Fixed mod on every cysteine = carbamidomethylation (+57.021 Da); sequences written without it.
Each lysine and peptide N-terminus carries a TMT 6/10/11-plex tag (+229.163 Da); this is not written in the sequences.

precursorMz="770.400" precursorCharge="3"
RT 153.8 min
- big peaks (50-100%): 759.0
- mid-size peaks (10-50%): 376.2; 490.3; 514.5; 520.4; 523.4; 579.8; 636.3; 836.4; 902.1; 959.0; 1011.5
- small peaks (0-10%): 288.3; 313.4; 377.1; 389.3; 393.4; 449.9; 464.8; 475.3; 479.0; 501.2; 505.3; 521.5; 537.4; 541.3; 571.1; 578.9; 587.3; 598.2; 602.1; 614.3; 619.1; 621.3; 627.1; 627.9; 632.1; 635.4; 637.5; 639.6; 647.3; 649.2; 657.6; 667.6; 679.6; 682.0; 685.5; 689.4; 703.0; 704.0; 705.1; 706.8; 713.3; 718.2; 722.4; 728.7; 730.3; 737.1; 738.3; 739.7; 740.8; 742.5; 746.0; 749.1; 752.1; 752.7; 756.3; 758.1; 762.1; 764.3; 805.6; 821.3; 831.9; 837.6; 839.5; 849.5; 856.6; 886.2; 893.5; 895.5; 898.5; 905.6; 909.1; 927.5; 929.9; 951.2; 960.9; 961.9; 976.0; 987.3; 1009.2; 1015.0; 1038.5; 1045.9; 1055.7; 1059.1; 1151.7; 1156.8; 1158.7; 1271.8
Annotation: b9++ 579.8 | b8++ 523.4 | b17++ 1011.5 | b10++ 636.3 | y4 520.4 | y9 1038.5 | b18-H2O++ 1059.1 | b6-H2O 752.7 | b7 898.5 | y5 635.4 | y10 1151.7 | y3 389.3 | b10 1271.8 | b9 1158.7 | y4 isotope 521.5 | y2 288.3
Top hit: ALSPDGQFLLSNAMDMTLR
Posterior probability: 0.90
Monoisotopic mass: 2308.1758 Da | Intensity explained: 21% | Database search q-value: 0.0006 | Measured neutral mass: 2308.178 Da | Peptide ends: one end was not made by the enzyme | Order taken from the database: A1-Q7, S11-M14, L18-R19

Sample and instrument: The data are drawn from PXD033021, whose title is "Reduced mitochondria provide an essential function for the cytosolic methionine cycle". The sample was taken from Paratrimastix pyriformis. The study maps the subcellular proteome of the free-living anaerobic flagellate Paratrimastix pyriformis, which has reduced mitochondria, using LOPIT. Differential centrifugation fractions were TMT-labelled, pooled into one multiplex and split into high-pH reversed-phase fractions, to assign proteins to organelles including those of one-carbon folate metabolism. Recorded for this sample: material: cells; tmt channels: differential centrifugation subcellular fractions (LOPIT). Protein digestion was performed with trypsin. The peptide ions were fragmented by CID; the mass spectrometer was Orbitrap Fusion. Fragments were measured at unit resolution, so match them within 0.5 m/z.